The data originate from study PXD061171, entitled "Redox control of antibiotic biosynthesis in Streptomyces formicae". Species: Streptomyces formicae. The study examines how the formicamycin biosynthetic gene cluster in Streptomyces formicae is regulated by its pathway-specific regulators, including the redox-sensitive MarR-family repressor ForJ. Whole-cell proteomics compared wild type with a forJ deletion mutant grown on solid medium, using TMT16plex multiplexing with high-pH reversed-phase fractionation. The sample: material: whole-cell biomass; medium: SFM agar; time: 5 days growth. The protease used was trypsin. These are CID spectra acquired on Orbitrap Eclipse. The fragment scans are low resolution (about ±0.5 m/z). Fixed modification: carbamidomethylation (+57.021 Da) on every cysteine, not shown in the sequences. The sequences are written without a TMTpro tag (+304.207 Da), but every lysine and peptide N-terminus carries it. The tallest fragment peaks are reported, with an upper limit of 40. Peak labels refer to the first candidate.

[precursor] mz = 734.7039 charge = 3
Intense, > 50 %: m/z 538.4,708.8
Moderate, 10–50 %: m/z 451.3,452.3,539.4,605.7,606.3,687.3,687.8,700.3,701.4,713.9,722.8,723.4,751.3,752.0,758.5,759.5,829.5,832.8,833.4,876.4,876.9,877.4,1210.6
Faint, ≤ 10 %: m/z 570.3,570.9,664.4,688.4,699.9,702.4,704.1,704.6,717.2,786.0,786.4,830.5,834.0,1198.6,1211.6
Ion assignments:
y1 451.3
y2 538.4
y3 701.4
y4 758.5
y5 829.5
b8^2 570.3
b9 1210.6
b9^2 605.7
b10^2 687.3
b11^2 722.8
b12^2 751.3
b13^2 832.8
b14^2 876.4
b11-H2O^2 713.9
a4 664.4
y1 M+1 452.3
y2 M+1 539.4
y3 M+1 702.4
y4 M+1 759.5
y5 M+1 830.5
b9 M+1 1211.6
Proposed peptide: GDQSFNDAAYAGYSK
Probability: 0.99
Calculated mass: 2201.0886 Da
Precursor error: +0.6 ppm
Matched intensity: 49%
Cleavages seen: 7 of 14
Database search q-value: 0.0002
Protein match: Nucleoside ABC transporter, periplasmic nucleoside-binding protein (KY5_5017, A0A291QF21)
Protein positions: 62-76
Taxon: Streptomyces formicae
Neutral mass: 2201.090 Da